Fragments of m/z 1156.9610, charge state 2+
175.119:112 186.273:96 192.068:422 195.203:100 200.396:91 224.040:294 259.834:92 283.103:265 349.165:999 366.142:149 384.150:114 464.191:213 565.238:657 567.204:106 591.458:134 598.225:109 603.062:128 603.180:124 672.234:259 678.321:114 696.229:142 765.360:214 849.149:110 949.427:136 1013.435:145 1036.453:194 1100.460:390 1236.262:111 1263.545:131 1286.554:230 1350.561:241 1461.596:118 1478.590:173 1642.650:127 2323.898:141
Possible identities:
1. N[-17.0265]GQTNC[+71.0371]YQSYSTM[+15.9949]SITDC[+71.0371]R [0.45]
2. NGQ[-17.0265]TNC[+71.0371]YQSYSTM[+15.9949]SITDC[+71.0371]R [0.30]
The peaks do not settle the modification site.
Observed mass: 2311.907 Da
Peak annotations under the best match: y1 175.119 | b3 283.103 | y2 349.165 | b4-H2O 366.142 | b4 384.150 | y3 464.191 | y4 565.238 | b6 672.234 | y5 678.321 | y6 765.360 | y8 1013.435 | y9 1100.460 | y11 1350.561 | y12-NH3 1461.596

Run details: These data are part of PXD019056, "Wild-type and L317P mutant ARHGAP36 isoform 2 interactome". The sample was taken from Mus musculus. Conditions of this sample: strain: NIH-3T3; material: fibroblast cells; treatment: retroviral transduction of ARHGAP36-LAP; time: 24 hours after transduction; medium: DMEM with 10% calf serum; extract: LAP tandem affinity purification (anti-GFP and S-protein beads), on-bead digest. Peptides were produced with trypsin as the protease.